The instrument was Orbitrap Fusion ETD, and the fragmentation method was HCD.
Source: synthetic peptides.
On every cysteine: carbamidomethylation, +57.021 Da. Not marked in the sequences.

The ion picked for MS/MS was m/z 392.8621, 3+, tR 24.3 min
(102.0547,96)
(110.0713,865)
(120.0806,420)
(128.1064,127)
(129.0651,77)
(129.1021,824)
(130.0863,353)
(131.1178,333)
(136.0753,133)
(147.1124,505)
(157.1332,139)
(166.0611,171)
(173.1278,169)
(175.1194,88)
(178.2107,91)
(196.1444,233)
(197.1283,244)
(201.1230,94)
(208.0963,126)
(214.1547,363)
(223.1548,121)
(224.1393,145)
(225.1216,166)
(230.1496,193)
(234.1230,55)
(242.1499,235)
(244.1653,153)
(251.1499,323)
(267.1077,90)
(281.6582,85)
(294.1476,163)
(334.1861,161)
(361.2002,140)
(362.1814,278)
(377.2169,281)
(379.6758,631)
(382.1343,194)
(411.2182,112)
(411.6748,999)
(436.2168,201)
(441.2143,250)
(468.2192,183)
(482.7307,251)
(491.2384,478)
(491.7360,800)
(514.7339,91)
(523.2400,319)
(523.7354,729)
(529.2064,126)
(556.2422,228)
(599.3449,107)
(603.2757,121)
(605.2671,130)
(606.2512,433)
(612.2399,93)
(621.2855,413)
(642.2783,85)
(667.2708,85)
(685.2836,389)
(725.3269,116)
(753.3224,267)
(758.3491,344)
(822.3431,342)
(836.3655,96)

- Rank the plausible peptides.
    LQIHEDFM[Oxidation]K (0.99)

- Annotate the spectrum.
  immonium E at 102.0547; immonium H at 110.0713; immonium F at 120.0806; y1-18 at 129.1021; y1-17 at 130.0863; y1 at 147.1124; a2 at 214.1547; IH-28 internal at 223.1548; b2-18 at 224.1393; b2-17 at 225.1216; y2-64 at 230.1496; b2 at 242.1499; IH internal at 251.1499; HE internal at 267.1077; y2 at 294.1476; y3-64 at 377.2169; y6-64^2 at 379.6758; HED internal at 382.1343; y6^2 at 411.6748; y7-64^2 at 436.2168; y3 at 441.2143; y7^2 at 468.2192; y8-18^2 at 523.2400; y8-17^2 at 523.7354; HEDF internal at 529.2064; y4 at 556.2422; y5-64 at 621.2855; y5-18 at 667.2708; y5 at 685.2836; y6-64 at 758.3491; y6 at 822.3431

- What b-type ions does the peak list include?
  b2.

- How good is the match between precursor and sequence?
  Theoretical m/z = 392.8621, thus error = 0.0 ppm.

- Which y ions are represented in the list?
  y1, y2, y3, y4, y5, y6 and y7.

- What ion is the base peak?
  For m/z 411.6748, the assignment is y6^2: the last 6 residues (HEDFMK), charge 2+.